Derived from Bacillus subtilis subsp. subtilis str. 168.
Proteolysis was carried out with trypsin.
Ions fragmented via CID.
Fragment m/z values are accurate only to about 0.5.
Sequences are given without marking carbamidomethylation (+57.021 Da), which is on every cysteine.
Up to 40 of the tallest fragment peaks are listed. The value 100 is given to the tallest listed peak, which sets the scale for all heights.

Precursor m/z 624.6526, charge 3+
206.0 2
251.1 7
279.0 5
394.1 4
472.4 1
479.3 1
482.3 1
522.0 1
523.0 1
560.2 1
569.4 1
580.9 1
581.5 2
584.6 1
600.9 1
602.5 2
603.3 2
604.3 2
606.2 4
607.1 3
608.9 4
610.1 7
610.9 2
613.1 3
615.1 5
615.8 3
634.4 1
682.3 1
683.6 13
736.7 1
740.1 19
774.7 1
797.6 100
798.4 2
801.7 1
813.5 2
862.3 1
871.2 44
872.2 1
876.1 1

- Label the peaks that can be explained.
  y12++ 683.6, y13++ +I 740.1, y14++ +D 797.6, y15++ +F 871.2, b2+ +MF 279.0, b3+ +D 394.1, y11-H2O++ 610.1, a2+ 251.1

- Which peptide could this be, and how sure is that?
  MFDIEPRVAMLSFSTK
Conf.: confident, 99%

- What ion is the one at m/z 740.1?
  The ion observed at m/z 740.1 is y13++. It represents the last 13 residues (IEPRVAMLSFSTK), charge 2+.